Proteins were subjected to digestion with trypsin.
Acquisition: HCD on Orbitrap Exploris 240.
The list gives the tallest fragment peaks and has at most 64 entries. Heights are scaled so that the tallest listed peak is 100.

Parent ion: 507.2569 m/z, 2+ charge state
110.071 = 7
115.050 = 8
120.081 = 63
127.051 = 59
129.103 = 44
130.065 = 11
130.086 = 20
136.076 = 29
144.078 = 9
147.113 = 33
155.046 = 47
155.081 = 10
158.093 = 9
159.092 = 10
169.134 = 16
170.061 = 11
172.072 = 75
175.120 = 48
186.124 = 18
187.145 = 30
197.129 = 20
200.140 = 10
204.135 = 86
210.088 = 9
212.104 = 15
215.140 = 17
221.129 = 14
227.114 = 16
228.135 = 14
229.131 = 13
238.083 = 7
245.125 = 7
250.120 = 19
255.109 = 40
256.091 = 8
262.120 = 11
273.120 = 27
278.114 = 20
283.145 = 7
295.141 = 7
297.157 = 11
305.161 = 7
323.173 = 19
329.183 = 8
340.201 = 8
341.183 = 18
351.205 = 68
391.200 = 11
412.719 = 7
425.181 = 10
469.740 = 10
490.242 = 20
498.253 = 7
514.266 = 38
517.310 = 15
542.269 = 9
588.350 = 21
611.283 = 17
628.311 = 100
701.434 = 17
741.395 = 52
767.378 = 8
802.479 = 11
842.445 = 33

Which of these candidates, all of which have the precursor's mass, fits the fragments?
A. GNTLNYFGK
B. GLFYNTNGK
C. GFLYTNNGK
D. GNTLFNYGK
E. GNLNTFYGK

A
Matched b and y fragment ions: 9 for A, 2 for B, 2 for C, 7 for D and 5 for E.

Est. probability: 0.99
Peak assignments: 147.11 = y1, 204.14 = y2, 351.21 = y3, 514.27 = y4, 628.31 = y5, 741.40 = y6, 842.45 = y7, 172.07 = b2, 273.12 = b3, 129.10 = y1-H2O, 130.09 = y1-NH3, 186.12 = y2-H2O, 611.28 = y5-NH3, 412.72 = y7-H2O²⁺, 469.74 = y8-H2O²⁺, 155.05 = b2-NH3, 255.11 = b3-H2O, 256.09 = b3-NH3, 144.08 = a2, 245.13 = a3, 498.25 = precursor-H2O²⁺, 187.15 = int. TL-CO, 197.13 = int. TL-H2O, 200.14 = int. LN-CO, 215.14 = int. TL, 228.14 = int. LN, 250.12 = int. NY-CO, 278.11 = int. NY, 329.18 = int. NTL, 391.20 = int. LNY, 425.18 = int. NYF, 120.08 = imm(F), 136.08 = imm(Y)